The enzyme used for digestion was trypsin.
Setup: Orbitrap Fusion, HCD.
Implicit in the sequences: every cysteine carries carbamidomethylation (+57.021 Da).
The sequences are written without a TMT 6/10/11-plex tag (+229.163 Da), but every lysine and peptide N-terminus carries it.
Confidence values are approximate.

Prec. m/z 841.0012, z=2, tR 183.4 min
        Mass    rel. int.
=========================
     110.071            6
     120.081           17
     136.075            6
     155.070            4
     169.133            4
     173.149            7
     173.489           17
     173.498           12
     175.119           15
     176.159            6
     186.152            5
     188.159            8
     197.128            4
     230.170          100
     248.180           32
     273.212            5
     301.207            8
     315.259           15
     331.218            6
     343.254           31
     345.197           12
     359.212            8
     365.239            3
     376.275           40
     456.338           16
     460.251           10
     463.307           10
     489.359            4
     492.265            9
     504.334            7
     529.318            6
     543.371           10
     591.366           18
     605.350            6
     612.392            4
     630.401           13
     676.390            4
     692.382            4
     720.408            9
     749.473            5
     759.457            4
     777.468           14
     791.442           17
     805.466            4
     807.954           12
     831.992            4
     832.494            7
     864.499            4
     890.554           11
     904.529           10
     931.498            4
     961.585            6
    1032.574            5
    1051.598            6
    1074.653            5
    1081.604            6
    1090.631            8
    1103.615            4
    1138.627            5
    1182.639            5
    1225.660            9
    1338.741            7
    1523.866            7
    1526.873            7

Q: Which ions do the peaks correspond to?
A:
376.275: y(1)
504.334: y(2)
591.366: y(3)
720.408: y(4)
791.442: y(5)
904.529: y(6)
1051.598: y(7)
1138.627: y(8)
1225.660: y(9)
1338.741: y(10)
343.254: b(1)
456.338: b(2)
543.371: b(3)
630.401: b(4)
777.468: b(5)
890.554: b(6)
961.585: b(7)
1090.631: b(8)
612.392: b(4)-18
759.457: b(5)-18
315.259: a(1)
749.473: a(5)
831.992: prec-18(2+)
832.494: prec-17(2+)
120.081: F immonium
230.170: intact tag

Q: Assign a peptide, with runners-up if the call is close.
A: LLSSFLAESQK (confidence 99%)

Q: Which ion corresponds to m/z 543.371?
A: The peak at m/z 543.371 comes from b(3), that is, the first 3 residues (LLS), charge 1+.

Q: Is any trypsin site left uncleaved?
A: It has none.

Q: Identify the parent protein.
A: Acyl-CoA thioesterase 9 (ACOT9, A0A8W4FG64), residues 85 to 95.

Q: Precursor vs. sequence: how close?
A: m/z (calc) = 841.0005; error = +0.9 ppm.